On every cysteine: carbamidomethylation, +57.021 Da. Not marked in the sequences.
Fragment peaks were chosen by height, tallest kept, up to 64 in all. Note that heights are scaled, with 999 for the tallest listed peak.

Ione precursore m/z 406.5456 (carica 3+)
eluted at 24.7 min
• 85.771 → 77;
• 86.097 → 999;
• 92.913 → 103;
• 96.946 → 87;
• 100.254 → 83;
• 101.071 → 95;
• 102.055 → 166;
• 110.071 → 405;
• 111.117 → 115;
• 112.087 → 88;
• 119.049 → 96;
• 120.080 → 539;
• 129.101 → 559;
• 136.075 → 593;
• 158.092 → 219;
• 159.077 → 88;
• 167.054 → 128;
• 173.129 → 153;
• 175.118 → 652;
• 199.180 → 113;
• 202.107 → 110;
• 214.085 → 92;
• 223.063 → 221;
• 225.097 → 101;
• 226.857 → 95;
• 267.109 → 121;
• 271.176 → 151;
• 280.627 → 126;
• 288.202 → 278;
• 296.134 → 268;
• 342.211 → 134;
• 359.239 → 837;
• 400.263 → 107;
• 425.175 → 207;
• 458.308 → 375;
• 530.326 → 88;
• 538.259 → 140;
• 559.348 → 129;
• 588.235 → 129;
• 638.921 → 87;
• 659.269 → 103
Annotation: y1 175.118, y2 288.202, y3 359.239, y4 458.308, y5 559.348, b2 159.077, b3 296.134, b4 425.175, b5 588.235, b6 659.269, y1-NH3 158.092, y2-NH3 271.176, y3-NH3 342.211, internal-SH 225.097, internal-HE 267.109, Imm-L/I 86.097, Imm-E 102.055, Imm-H 110.071, Imm-R-NH3 112.087, Imm-Y 136.075
Leading candidate: ASHEYATVALR
Reliability: 99%
Mods: none; Elemental formula: C53H84N16O17; Error: -4.2 ppm; Share of listed intensity explained: 65%; Backbone bonds with an ion: 9 of 10; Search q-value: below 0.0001; Neutral mass: 1216.615 Da; Residues the ladder does not order: A1-S2

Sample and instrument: Source species: Nitrospira moscoviensis. Experimental condition: run type: fraction series; strain: M-1; genome: NZ_CP011801.1; material: cells; medium: NOB mineral salts medium with nitrite; setting: membrane bioreactor, steady state; extract: soluble protein fraction, high pH reversed-phase fractionated; fraction: high pH fraction 8. Cleavage enzyme: trypsin. These spectra were measured on Q Exactive.